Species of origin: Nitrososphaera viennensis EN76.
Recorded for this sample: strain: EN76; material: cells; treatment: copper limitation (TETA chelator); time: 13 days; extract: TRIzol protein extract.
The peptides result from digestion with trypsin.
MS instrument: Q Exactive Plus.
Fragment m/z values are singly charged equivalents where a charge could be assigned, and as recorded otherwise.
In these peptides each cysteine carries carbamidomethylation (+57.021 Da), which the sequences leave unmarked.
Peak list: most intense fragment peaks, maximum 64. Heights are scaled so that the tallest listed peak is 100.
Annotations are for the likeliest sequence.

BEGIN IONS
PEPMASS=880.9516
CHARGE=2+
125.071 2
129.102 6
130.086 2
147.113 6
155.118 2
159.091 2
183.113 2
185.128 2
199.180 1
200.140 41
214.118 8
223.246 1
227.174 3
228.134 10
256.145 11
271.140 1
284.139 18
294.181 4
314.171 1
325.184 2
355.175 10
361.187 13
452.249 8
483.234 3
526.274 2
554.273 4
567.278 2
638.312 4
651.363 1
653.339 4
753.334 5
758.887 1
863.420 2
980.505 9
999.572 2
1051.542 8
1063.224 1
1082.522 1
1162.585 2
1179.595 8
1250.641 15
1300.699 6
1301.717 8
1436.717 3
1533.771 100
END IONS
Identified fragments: y1 +K (147.113), y2 +F (294.181), y4 +GT (452.249), y5 +D (567.278), y6 +A (638.312), y7 +D (753.334), y9 +VK (980.505), y10 +A (1051.542), y10++ (526.274), y11 +Q (1179.595), y12 +A (1250.641), y13 +W (1436.717), y14 +P (1533.771), b2 +NI (228.134), b3 +P (325.184), y1-H2O (129.102), y1-NH3 (130.086), y8-H2O (863.420), a2 (200.140), internal PW-CO (256.145), internal AQA (271.140), internal PW (284.139), internal PWA (355.175), internal PWAQ (483.234), internal PWAQA (554.273), internal PWAQAV (653.339), imm(W) (159.091)
Best match: NIPWAQAVKDADGTFK
How sure: high
Alternative assignments: none close
PTMs: none; Formula: C80H121N21O24; Theoretical neutral mass: 1759.8893 Da; Intensity explained: 83%; Bond coverage: 12 of 15; Protein match: Sulfurtransferase (NVIE_000340, A0A060HM05); Order not fixed by the main ion series: N1-I2, V8-K9, G13-T14